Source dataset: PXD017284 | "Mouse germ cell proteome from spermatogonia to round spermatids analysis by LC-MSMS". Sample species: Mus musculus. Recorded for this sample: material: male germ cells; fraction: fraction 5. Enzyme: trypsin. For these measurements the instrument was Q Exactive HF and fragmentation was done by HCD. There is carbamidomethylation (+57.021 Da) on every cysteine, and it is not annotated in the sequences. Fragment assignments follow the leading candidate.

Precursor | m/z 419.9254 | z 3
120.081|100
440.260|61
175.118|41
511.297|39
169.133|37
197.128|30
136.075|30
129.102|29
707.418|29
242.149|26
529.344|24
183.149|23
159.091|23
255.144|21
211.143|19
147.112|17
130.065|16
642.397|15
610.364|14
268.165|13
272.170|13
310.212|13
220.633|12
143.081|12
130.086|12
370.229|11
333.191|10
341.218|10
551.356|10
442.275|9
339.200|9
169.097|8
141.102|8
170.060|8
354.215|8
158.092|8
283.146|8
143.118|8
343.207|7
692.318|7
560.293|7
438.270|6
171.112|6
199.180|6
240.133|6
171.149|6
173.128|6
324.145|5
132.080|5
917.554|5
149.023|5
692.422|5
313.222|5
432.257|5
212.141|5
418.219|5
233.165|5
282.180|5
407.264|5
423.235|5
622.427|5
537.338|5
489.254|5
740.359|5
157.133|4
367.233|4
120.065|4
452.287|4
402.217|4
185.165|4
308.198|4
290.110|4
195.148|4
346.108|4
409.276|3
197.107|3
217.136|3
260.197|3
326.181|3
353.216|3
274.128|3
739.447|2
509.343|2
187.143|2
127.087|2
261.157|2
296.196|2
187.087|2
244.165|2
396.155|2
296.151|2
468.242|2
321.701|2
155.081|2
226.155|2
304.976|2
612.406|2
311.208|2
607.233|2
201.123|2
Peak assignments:
- 143.081: b2
- 158.092: y1-NH3
- 175.118: y1
- 220.633: y4²⁺
- 240.133: internal-APA
- 242.149: b3
- 255.144: y2-NH3
- 268.165: internal-PVA
- 272.170: y2
- 296.196: internal-VVP
- 308.198: internal-PLP
- 310.212: internal-VPL
- 313.222: a4
- 326.181: y3-NH3
- 339.200: internal-VAPA
- 341.218: b4
- 343.207: y3
- 354.215: y7²⁺
- 367.233: internal-AVVP
- 423.235: y4-NH3
- 438.270: b5
- 440.260: y4
- 511.297: y5
- 551.356: b6
- 610.364: y6
- 707.418: y7
- 917.554: y9
Proposed peptides: {"AAVVPLPVAPAPR": "near certain, 99%"}
Bond coverage: 11 of 12; Source protein: Meiosis 1 arrest protein (M1ap, Q9Z0E1)
Probably co-isolated: VPPLVWK [z=2] - y1 147.112, b2 197.128, y2 333.191, b4 407.264, y3 432.257, y5 642.397, y6 739.447